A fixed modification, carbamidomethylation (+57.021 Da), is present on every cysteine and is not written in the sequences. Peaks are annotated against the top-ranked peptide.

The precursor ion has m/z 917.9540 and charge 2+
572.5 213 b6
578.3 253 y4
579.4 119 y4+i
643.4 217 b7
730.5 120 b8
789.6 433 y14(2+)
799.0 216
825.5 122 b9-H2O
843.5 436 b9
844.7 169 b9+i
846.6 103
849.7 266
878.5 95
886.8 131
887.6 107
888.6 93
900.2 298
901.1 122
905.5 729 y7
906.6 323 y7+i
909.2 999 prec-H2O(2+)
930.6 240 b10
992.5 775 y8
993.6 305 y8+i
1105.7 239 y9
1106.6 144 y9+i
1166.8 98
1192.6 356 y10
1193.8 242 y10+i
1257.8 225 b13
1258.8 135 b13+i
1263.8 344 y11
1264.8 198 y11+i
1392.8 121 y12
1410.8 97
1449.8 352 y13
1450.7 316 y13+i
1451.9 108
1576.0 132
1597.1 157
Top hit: SGLKGEASLSPTEWMNK, 0.99
Molecular formula: C79H127N21O27S | Precursor error: +0.2 ppm | Explained intensity: 80% | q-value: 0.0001

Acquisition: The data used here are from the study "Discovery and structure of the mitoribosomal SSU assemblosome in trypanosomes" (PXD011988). This one is from Trypanosoma brucei brucei TREU927. Sample details: strain: TREU927; material: affinity-purified mitoribosomal small subunit assembly intermediate. Digestion: trypsin. Mass spectrometer used: LTQ Orbitrap Elite. The fragment scans are low resolution (about ±0.5 m/z).